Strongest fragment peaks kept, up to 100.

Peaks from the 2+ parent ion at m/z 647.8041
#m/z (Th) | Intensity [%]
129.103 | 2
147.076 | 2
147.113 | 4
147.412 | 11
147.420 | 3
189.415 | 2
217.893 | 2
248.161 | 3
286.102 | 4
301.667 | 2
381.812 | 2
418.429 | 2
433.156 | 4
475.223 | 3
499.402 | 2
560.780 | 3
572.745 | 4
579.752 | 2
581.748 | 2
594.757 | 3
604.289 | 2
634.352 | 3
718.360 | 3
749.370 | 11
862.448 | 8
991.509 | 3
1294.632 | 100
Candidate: SSEEIDKEETK
ID confidence: high, 99%
Modified residues: none
Chemical formula: C52H87N13O25
Calculated monoisotopic mass: 1293.5936 Da
Bond coverage: 8 of 10
Source protein: Signal recognition particle subunit SRP68 (LOC113492041, A0A7E5VA10)
Residues: 15-25
Species: Trichoplusia ni
Measured neutral mass: 1293.594 Da
Specificity: one end was not made by the enzyme
Assigned peaks:
ion	m/z
y1-H2O	129.103
a2	147.076
y1	147.113
y2	248.161
b3-H2O	286.102
b4	433.156
y9++	560.780
y10++	604.289
y5	634.352
y6	749.370
y7	862.448
y8	991.509

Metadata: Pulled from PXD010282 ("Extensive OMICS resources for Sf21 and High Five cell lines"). The study's record names Spodoptera frugiperda and Trichoplusia ni. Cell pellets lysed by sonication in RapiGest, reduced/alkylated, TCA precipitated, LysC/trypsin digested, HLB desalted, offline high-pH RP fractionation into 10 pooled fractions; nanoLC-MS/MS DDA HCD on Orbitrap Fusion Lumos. The sample: strain: High Five; material: cells; extract: tryptic peptides, high pH reversed-phase prefractionated; method: MaxQuant Andromeda peak list, HCD FTMS. Protein cleavage by trypsin. The peak lists were processed by MaxQuant, which moves fragments of known charge to their 1+ m/z.